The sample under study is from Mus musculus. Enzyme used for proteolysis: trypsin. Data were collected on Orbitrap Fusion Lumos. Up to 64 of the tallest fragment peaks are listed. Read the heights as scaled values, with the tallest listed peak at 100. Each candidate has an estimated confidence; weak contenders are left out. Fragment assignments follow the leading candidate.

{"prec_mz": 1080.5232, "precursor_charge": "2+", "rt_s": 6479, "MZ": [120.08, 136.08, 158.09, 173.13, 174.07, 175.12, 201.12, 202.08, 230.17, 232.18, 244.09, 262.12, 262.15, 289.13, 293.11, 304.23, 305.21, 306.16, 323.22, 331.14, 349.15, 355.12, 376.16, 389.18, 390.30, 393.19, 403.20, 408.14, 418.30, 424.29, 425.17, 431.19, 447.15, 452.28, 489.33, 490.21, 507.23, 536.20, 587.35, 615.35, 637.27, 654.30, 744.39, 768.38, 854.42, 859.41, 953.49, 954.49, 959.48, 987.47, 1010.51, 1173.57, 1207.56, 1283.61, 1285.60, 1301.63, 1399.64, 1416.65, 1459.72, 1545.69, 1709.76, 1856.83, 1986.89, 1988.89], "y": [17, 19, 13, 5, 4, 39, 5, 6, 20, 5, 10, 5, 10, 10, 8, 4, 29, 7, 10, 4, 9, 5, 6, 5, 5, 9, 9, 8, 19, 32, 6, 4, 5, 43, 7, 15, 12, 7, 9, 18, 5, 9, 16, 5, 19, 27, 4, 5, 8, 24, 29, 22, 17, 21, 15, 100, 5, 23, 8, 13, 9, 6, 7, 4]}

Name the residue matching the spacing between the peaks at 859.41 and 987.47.
A difference of 128.06 is observed; it matches glutamine (Q), residue mass 128.06.

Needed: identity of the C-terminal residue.
Residue: arginine (R).

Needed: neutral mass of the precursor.
2159.032 Da, the result of (m/z minus 1.00728) times 2.

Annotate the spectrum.
175.12 -> y_1 +R, 306.16 -> y_2 +M, 393.19 -> y_3 +S, 507.23 -> y_4 +N, 654.30 -> y_5 +F, 854.42 -> y_7 +SL, 953.49 -> y_8 +V, 1010.51 -> y_9 +G, 1173.57 -> y_10 +Y, 1301.63 -> y_11 +Q, 1416.65 -> y_12 +D, 1545.69 -> y_13 +E, 452.28 -> b_1 +[TMTpro]-F, 615.35 -> b_2 +Y, 744.39 -> b_3 +E, 859.41 -> b_4 +D, 987.47 -> b_5 +Q, 1207.56 -> b_7 +YG, 158.09 -> y_1-NH3, 289.13 -> y_2-NH3, 376.16 -> y_3-NH3, 490.21 -> y_4-NH3, 637.27 -> y_5-NH3, 1283.61 -> y_11-H2O, 424.29 -> a_1, 587.35 -> a_2, 959.48 -> a_5, 173.13 -> internal SL-CO, 201.12 -> internal SL, 202.08 -> internal NS, 244.09 -> internal DQ, 262.12 -> internal FN, 293.11 -> internal YE, 349.15 -> internal QYG, 408.14 -> internal YED, 536.20 -> internal YEDQ, 120.08 -> immonium F, 136.08 -> immonium Y, 305.21 -> intact tag, 954.49 -> y_8+i

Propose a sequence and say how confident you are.
[TMTpro]-FYEDQYGVSLFNSMR, very high